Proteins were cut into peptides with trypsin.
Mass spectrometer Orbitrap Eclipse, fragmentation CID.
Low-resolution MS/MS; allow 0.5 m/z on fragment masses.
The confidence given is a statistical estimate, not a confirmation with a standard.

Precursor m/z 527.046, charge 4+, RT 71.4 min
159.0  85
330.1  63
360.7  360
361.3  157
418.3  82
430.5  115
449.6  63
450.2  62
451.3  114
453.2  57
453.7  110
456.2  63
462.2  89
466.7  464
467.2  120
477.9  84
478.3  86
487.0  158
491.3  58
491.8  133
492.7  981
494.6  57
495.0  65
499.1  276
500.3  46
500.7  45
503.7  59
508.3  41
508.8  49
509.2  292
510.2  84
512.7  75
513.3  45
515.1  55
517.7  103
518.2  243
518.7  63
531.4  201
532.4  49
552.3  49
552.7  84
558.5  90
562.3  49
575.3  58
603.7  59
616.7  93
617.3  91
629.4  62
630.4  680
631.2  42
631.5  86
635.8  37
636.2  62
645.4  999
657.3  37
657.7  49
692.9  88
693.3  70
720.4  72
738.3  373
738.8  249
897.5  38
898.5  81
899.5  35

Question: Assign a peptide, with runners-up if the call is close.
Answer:
* [+304.2071]-LLVWGEDDRHEK[+304.2071] (firm)

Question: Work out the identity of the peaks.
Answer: y(8)^2 at 645.4 | y(9)^3 or b(6)-18^2 at 492.7 | b(3) at 630.4 | y(9)^2 at 738.3 | b(2) at 531.4 | y(1) at 451.3 | y(7)^2 or b(8)^2 at 616.7 | imm. W at 159.0 | y(6)^2 or b(11)^3 at 552.7 | b(1) at 418.3 | b(2) iso1 at 532.4 | y(2)-18 at 562.3 | b(2)-18 at 513.3

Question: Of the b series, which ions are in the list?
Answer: b1, b2 and b3.

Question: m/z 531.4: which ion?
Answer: Peak at m/z 531.4, assigned b(2): the first 2 residues (LL), charge 1+.

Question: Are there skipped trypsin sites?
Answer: 1: after R9.

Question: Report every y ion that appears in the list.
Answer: y1, y8 and y9.